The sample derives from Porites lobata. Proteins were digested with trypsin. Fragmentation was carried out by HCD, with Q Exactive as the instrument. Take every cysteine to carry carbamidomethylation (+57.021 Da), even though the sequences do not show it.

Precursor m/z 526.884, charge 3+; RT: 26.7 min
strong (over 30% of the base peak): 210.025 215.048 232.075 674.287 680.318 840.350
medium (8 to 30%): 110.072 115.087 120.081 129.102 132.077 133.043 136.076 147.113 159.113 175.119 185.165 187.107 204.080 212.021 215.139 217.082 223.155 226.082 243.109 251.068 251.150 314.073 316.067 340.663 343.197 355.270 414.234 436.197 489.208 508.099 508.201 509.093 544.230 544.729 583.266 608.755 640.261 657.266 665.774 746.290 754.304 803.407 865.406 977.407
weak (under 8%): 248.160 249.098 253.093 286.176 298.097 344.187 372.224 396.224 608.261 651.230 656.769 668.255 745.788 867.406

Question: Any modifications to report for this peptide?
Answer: No modification to report.

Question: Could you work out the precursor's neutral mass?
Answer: Take the m/z, subtract 1.00728, multiply what remains by 3, and you get 1577.630 Da.

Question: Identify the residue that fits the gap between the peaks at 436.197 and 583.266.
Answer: A difference of 147.069 is observed; it matches phenylalanine (F), residue mass 147.068.

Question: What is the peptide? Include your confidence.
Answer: ACNQQHCPFTCR
How sure: 99%

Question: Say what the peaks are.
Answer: 175.119 y(1); 436.197 y(3); 583.266 y(4); 680.318 y(5); 340.663 y(5)^2; 840.350 y(6); 977.407 y(7); 489.208 y(7)^2; 674.287 y(10)^2; 754.304 y(11)^2; 232.075 b(2); 544.230 y(8)-H2O^2; 544.729 y(8)-NH3^2; 608.261 y(9)-H2O^2; 608.755 y(9)-NH3^2; 665.774 y(10)-NH3^2; 745.788 y(11)-NH3^2; 204.080 a(2); 243.109 int(NQ); 298.097 int(HC); 110.072 immonium H; 120.081 immonium F; 133.043 immonium C(cam); 746.290 y(11)-NH3^2 isotope